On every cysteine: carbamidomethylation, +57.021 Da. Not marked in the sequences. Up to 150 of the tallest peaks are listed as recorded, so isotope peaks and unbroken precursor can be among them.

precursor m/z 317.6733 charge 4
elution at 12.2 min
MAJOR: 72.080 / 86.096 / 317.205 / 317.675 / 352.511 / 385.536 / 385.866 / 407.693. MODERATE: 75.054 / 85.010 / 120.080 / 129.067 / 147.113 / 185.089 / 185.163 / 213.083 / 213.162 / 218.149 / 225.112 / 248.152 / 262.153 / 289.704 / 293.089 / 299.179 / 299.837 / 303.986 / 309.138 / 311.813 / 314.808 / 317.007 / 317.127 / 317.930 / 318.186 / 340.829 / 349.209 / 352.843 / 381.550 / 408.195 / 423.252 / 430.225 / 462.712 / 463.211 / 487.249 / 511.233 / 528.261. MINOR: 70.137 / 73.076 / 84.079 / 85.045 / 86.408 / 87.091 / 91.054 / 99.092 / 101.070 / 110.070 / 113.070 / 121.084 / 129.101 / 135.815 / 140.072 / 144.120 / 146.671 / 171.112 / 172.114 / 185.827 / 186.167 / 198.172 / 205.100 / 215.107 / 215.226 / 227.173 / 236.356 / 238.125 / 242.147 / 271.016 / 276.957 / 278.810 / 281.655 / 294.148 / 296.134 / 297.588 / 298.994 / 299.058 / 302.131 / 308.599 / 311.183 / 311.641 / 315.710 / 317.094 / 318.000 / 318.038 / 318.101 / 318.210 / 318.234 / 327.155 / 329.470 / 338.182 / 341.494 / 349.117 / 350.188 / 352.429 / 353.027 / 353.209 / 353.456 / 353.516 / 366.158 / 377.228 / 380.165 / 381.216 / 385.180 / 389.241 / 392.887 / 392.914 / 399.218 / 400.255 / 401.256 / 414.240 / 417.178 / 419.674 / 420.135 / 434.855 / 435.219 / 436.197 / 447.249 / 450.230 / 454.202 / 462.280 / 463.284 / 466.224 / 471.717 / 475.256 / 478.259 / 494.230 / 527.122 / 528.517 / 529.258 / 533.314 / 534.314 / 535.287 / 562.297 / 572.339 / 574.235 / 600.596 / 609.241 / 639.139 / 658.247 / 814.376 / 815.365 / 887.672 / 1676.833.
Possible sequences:
* LVLQHDDGSKR | 0.70
* something else | 0.30
Interpreted peaks:
ion	m/z
imm(V)	72.080
imm(L/I)	86.096
imm(Q)	101.070
imm(H)	110.070
a2	185.163
a2 isotope	186.167
b2	213.162
y5++	281.655
precursor++++	317.675
y9+++	352.511
y9+++ isotope	352.843
y10+++	385.536
y7++	407.693
y7++ isotope	408.195
y8-H2O++	462.712
y8-NH3++	463.211
y8++	471.717
y9++	528.261
y5	562.297
y7	814.376

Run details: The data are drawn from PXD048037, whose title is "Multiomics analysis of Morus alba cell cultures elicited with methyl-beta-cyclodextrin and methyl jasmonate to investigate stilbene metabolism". Material from Morus alba was analysed. The proteins were cleaved with trypsin. The instrument in this experiment was 6550 iFunnel Q-TOF LC/MS; ions were fragmented by CID.